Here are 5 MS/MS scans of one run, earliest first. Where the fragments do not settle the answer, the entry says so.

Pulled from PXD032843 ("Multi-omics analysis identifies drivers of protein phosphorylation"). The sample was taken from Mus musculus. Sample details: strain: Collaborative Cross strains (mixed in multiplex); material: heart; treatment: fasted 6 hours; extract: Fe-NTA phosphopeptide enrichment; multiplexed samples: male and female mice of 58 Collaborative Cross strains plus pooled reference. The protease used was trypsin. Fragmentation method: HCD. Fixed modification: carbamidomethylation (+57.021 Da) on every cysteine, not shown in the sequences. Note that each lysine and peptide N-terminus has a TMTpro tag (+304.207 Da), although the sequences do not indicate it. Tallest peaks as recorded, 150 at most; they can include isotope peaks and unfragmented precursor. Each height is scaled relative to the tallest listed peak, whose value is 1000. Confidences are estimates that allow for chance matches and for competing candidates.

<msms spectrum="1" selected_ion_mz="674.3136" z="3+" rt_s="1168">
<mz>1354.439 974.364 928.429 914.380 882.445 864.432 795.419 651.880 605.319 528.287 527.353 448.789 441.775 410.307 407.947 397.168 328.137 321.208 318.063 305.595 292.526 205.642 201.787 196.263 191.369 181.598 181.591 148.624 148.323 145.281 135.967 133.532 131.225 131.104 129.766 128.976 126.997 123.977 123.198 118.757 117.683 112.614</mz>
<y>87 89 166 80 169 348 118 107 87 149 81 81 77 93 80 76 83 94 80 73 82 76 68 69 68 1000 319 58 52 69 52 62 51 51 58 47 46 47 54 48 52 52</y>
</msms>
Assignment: GSSSTASLPM(ox)SS(ph)PQQR
Assignment confidence: likely, 75%
Lower-ranked matches: GSSSTASLPM(ox)S(ph)SPQQR - long shot, 15%
Protein match: Popeye domain-containing protein 1 (Popdc1, Q9ES83)
Peak assignments (best match): 528.287 is y4, 795.419 is b6, 882.445 is b7, 928.429 is y8-H3PO4, 605.319 is b4-H2O, 864.432 is b7-H2O

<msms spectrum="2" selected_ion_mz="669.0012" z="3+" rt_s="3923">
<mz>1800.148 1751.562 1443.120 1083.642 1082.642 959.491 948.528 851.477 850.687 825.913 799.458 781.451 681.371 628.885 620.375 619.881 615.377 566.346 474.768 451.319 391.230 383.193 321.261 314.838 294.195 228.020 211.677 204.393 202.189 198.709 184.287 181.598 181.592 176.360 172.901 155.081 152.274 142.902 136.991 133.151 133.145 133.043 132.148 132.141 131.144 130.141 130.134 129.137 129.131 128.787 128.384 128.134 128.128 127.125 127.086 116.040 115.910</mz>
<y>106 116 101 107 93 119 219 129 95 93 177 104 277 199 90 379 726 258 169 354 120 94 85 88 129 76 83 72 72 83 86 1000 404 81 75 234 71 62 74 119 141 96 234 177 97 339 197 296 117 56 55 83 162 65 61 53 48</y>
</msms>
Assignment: GLS(ph)APSCPGLDDK
Assignment confidence: very likely, 90%
Lower-ranked matches: GLSAPS(ph)CPGLDDK - long shot, 5%
Bond coverage: 5 of 12 | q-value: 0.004 | Protein match: Perilipin-1 (Plin1, Q8CGN5)
Peak assignments (best match): 451.319 is y1, 566.346 is y2, 681.371 is y3, 851.477 is y5, 948.528 is y6, 474.768 is y6 2+, 615.377 is b4-H3PO4, 799.458 is b6-H3PO4, 959.491 is b7-H3PO4, 383.193 is internal PGLD, 133.043 is immonium C(cam), 127.125 is reporter, 128.128 is reporter, 128.134 is reporter, 129.131 is reporter, 129.137 is reporter, 130.134 is reporter, 130.141 is reporter, 131.144 is reporter, 132.141 is reporter, 132.148 is reporter, 133.145 is reporter, 133.151 is reporter

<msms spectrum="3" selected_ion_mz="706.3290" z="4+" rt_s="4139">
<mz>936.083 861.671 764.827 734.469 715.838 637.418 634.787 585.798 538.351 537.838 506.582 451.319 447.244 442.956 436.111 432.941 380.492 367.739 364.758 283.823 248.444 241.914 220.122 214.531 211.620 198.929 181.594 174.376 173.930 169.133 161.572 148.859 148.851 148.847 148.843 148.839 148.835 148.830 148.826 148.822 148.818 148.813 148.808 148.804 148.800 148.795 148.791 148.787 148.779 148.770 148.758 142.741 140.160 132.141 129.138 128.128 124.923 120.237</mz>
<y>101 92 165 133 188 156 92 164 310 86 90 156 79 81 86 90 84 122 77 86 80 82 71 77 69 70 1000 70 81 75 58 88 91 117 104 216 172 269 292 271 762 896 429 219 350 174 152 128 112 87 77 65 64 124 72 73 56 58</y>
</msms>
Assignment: AVS(ph)M(ox)HEVNMEMAENDPVSK
Assignment confidence: very likely, 90%
Bond coverage: 6 of 18 | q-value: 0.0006
Peak assignments: 451.319 is y1, 538.351 is y2, 637.418 is y3, 734.469 is y4, 367.739 is y4 2+, 634.787 is b8 2+, 764.827 is b10 2+, 585.798 is b8-H3PO4 2+, 715.838 is b10-H3PO4 2+, 128.128 is reporter, 129.138 is reporter, 132.141 is reporter

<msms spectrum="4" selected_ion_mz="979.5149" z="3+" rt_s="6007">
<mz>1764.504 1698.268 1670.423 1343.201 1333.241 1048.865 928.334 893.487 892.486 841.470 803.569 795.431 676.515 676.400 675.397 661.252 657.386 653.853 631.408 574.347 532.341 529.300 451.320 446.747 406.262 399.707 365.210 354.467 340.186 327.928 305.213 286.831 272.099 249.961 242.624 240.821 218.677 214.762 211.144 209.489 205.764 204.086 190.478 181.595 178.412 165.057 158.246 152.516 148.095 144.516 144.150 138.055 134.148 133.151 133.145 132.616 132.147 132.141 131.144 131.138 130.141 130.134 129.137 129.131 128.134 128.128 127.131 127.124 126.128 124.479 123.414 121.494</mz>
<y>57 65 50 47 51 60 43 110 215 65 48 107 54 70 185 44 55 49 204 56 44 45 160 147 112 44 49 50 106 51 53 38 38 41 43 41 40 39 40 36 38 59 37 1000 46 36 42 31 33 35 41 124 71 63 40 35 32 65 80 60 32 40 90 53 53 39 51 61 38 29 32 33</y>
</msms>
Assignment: TPATPS(ph)PEGVTAVPLEIPPCSK
Assignment confidence: very likely, 85%
Lower-ranked matches: TPATPSPEGVT(ph)AVPLEIPPCSK - long shot, 5%
Bond coverage: 6 of 21 | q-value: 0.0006 | Protein match: Nascent polypeptide-associated complex subunit alpha, muscle-specific form (Naca, P70670)
Peak assignments (best match): 451.320 is y1, 795.431 is y4, 892.486 is y5, 446.747 is y5 2+, 406.262 is b1, 574.347 is b3, 675.397 is b4, 657.386 is b4-H2O, 841.470 is b6-H3PO4, 340.186 is internal PLE, 305.213 is cleaved tag, 126.128 is reporter, 127.124 is reporter, 127.131 is reporter, 128.128 is reporter, 128.134 is reporter, 129.131 is reporter, 129.137 is reporter, 130.134 is reporter, 130.141 is reporter, 131.138 is reporter, 131.144 is reporter, 132.141 is reporter, 132.147 is reporter, 133.145 is reporter, 133.151 is reporter, 134.148 is reporter, 676.400 is b4 iso1, 893.487 is y5 iso1

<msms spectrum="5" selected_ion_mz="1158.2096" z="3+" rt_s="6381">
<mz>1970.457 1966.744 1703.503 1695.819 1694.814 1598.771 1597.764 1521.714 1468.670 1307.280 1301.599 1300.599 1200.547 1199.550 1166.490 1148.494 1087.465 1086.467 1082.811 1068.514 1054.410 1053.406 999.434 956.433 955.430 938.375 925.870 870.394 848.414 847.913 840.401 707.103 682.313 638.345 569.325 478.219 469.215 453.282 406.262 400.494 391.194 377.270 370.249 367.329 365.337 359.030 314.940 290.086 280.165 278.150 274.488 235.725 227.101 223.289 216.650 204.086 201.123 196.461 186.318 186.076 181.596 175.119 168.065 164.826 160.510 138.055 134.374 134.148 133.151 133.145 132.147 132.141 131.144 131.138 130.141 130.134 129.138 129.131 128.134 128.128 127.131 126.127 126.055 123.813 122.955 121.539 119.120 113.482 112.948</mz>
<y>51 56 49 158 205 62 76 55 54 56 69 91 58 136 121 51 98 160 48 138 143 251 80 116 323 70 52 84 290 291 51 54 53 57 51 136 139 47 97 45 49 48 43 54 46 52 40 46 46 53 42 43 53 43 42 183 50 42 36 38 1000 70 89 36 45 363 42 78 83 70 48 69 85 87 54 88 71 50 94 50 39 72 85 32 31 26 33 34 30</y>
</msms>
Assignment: TYS(ph)SDDILDDGVLPPTVTLSETSYQSER
Assignment confidence: likely, 80%
Lower-ranked matches: TYSS(ph)DDILDDGVLPPTVTLSETSYQSER - long shot, 20%
Protein match: LIM domain only 7 (Lmo7, A0AAQ4VMW3)
Peak assignments (best match): 175.119 is y1, 391.194 is y3, 682.313 is y5, 870.394 is y7, 999.434 is y8, 1086.467 is y9, 1199.550 is y10, 1300.599 is y11, 1597.764 is y14, 1694.814 is y15, 847.913 is y15 2+, 406.262 is b1, 569.325 is b2, 938.375 is b5, 1053.406 is b6, 1166.490 is b7, 638.345 is b3-H3PO4, 840.401 is b5-H3PO4, 955.430 is b6-H3PO4, 1068.514 is b7-H3PO4, 1468.670 is b11-H3PO4, 201.123 is internal TV, 126.127 is reporter, 127.131 is reporter, 128.128 is reporter, 128.134 is reporter, 129.131 is reporter, 129.138 is reporter, 130.134 is reporter, 130.141 is reporter, 131.138 is reporter, 131.144 is reporter, 132.141 is reporter, 132.147 is reporter, 133.145 is reporter, 133.151 is reporter, 134.148 is reporter, 848.414 is y15 2+ iso1, 956.433 is b6-H3PO4 iso1, 1054.410 is b6 iso1, 1087.465 is y9 iso1, 1200.547 is y10 iso1, 1301.599 is y11 iso1, 1598.771 is y14 iso1, 1695.819 is y15 iso1